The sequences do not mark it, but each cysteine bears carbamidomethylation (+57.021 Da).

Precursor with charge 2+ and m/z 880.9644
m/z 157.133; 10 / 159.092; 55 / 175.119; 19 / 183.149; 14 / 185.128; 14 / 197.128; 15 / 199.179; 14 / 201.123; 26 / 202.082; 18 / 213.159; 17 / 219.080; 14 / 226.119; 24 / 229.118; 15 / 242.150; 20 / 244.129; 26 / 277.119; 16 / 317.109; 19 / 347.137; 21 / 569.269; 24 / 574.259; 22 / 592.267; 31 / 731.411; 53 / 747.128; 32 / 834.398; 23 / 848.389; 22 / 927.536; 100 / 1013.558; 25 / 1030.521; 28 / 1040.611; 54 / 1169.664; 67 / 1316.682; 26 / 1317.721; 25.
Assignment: NSDKFELPVWADLVK - 0.90
PTMs: none | Elemental formula: C82H125N19O24 | Observed mass: 1759.914 Da | Order not shown by the fragments: N1-S2, K4-F5, P8-V9, W10-K15
Annotation:
m/z 731.411: y6
m/z 927.536: y8
m/z 1040.611: y9
m/z 1169.664: y10
m/z 202.082: b2
m/z 317.109: b3
m/z 592.267: b5
m/z 834.398: b7
m/z 1030.521: b9
m/z 574.259: b5-H2O
m/z 197.128: int PV
m/z 201.123: int DL-CO
m/z 213.159: int LV
m/z 229.118: int DL
m/z 244.129: int DK
m/z 277.119: int FE
m/z 569.269: int PVWAD
m/z 159.092: imm(W)

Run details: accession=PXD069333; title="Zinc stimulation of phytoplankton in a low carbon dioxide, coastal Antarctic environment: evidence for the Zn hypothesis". Digestion was done with trypsin. Acquisition instrument: Orbitrap Fusion.